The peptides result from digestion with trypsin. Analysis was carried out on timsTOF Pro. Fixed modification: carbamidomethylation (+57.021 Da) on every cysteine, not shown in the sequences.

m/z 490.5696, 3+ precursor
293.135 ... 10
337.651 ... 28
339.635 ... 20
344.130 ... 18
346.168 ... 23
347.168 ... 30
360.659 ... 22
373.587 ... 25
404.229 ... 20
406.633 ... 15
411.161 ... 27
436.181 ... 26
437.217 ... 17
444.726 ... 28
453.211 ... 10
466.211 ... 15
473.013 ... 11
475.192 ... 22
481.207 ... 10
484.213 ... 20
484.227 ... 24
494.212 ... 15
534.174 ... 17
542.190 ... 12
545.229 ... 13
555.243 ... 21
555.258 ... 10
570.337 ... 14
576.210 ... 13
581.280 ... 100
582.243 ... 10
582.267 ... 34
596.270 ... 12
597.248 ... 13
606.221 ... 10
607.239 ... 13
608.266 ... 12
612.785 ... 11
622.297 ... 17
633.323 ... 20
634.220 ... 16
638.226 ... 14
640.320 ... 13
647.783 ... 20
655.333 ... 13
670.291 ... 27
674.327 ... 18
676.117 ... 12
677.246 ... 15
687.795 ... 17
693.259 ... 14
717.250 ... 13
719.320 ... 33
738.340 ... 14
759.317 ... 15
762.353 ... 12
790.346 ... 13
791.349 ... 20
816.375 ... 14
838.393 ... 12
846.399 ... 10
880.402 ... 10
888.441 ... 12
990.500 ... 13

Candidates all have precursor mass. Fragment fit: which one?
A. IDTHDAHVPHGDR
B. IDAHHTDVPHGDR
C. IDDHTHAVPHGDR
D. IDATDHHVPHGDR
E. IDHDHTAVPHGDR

Choice C, IDDHTHAVPHGDR.

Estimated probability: 0.99
Fragment matches: 347.17 y3 | 484.23 y4 | 581.28 y5 | 888.44 y8 | 444.73 y8^2 | 481.21 b4 | 582.24 b5 | 719.32 b6 | 790.35 b7 | 466.21 y4-H2O | 555.26 y10-NH3^2 | 612.79 y11-NH3^2 | 670.29 y12-NH3^2 | 453.21 a4 | 762.35 a7